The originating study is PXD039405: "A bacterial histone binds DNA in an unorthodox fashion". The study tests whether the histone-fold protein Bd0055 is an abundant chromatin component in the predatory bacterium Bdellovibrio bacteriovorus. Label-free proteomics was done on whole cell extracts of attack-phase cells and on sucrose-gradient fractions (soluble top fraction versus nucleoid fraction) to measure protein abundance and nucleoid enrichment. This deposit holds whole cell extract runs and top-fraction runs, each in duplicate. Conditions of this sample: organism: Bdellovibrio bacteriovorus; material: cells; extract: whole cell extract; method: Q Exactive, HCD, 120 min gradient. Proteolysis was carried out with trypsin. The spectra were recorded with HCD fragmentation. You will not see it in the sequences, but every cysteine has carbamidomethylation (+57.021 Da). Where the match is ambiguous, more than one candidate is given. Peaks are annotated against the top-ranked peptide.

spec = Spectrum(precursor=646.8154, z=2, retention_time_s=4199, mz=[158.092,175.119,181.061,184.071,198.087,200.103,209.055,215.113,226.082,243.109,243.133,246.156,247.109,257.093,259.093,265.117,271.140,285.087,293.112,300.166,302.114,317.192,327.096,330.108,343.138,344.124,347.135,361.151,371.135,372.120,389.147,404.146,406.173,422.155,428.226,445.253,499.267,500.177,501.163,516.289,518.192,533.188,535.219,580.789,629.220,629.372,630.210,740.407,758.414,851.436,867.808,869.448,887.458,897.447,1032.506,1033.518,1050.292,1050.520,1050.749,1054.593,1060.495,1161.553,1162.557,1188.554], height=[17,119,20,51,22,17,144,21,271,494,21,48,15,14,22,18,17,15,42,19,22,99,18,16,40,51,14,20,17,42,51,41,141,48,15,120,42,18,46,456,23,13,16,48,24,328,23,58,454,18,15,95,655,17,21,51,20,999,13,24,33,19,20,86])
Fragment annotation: 175.119 (y1), 246.156 (y2), 317.192 (y3), 445.253 (y4), 516.289 (y5), 629.372 (y6), 758.414 (y7), 887.458 (y8), 1050.520 (y9), 243.109 (b2), 406.173 (b3), 535.219 (b4), 158.092 (y1-NH3), 300.166 (y3-NH3), 428.226 (y4-NH3), 499.267 (y5-NH3), 740.407 (y7-H2O), 869.448 (y8-H2O), 1032.506 (y9-H2O), 1161.553 (y10-NH3), 580.789 (y10-H2O 2+), 226.082 (b2-NH3), 389.147 (b3-NH3), 518.192 (b4-NH3), 215.113 (a2), 200.103 (int AQ), 243.133 (int EI), 259.093 (int EE), 265.117 (int YE-CO), 271.140 (int AQA), 293.112 (int YE), 404.146 (int YEE-H2O), 422.155 (int YEE), 1162.557 (y10-NH3 isotope)
Top hit: NQYEEIAQAAR
Confidence: confident
Modified residues: none; Monoisotopic mass: 1291.6157 Da; Precursor mass error: +0.4 ppm; Explained intensity: 84%; Protein match: fructose-bisphosphate aldolase (B9G79_07520, A0A1Z3N7L0); Position in protein: 147-157; Measured neutral mass: 1291.616 Da; Order not shown by the fragments: N1-Q2